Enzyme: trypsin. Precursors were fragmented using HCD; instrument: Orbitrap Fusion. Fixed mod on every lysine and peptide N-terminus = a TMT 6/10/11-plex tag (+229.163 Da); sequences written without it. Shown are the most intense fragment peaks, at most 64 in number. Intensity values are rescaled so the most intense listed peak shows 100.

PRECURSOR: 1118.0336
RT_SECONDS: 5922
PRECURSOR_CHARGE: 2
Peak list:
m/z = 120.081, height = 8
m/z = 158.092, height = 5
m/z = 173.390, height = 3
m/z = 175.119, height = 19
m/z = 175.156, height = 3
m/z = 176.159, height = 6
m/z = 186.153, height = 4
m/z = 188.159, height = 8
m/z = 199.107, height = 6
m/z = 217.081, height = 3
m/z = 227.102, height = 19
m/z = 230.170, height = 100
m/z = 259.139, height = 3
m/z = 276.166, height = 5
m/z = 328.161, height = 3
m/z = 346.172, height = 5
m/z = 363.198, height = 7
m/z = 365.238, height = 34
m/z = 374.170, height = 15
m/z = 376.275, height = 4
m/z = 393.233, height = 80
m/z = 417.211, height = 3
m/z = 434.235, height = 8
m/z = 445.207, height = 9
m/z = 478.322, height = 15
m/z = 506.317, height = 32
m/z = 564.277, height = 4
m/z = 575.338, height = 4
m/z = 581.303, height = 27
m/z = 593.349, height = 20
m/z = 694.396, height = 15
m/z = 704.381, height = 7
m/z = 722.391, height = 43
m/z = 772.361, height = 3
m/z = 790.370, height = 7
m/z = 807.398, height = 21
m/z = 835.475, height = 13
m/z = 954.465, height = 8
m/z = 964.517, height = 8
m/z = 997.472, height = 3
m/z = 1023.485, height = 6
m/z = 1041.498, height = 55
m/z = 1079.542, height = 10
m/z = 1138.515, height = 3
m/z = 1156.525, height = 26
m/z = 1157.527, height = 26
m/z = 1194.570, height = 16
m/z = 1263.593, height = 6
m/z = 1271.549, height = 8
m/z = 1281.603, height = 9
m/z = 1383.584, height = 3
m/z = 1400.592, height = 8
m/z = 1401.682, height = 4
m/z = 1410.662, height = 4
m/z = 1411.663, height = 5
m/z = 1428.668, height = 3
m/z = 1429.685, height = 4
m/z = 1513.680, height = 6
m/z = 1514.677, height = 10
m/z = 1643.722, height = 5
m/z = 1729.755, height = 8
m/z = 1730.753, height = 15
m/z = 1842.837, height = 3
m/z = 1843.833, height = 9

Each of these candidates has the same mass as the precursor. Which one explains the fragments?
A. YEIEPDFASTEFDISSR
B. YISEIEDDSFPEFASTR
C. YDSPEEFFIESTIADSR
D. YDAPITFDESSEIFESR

B, peptide YISEIEDDSFPEFASTR. Matches (b and y ions) = 7 for A, 24 for B, 4 for C and 5 for D.

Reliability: high
Fragment ions: 175.12 [y1]; 276.17 [y2]; 363.20 [y3]; 434.24 [y4]; 581.30 [y5]; 807.40 [y7]; 954.47 [y8]; 1041.50 [y9]; 1156.53 [y10]; 1271.55 [y11]; 1400.59 [y12]; 1513.68 [y13]; 1729.76 [y15]; 1842.84 [y16]; 393.23 [b1]; 506.32 [b2]; 593.35 [b3]; 722.39 [b4]; 835.48 [b5]; 964.52 [b6]; 1079.54 [b7]; 1194.57 [b8]; 1281.60 [b9]; 1428.67 [b10]; 158.09 [y1-NH3]; 259.14 [y2-NH3]; 346.17 [y3-NH3]; 417.21 [y4-NH3]; 564.28 [y5-NH3]; 790.37 [y7-NH3]; 1023.49 [y9-H2O]; 1138.52 [y10-H2O]; 575.34 [b3-H2O]; 704.38 [b4-H2O]; 1263.59 [b9-H2O]; 1410.66 [b10-H2O]; 365.24 [a1]; 478.32 [a2]; 694.40 [a4]; 199.11 [int. PE-CO]; 217.08 [int. SE]; 227.10 [int. PE]; 374.17 [int. FPE]; 445.21 [int. PEFA]; 120.08 [imm(F)]; 230.17 [intact tag]; 1157.53 [y10 M+1]; 1411.66 [b10-H2O M+1]; 1514.68 [y13 M+1]; 1730.75 [y15 M+1]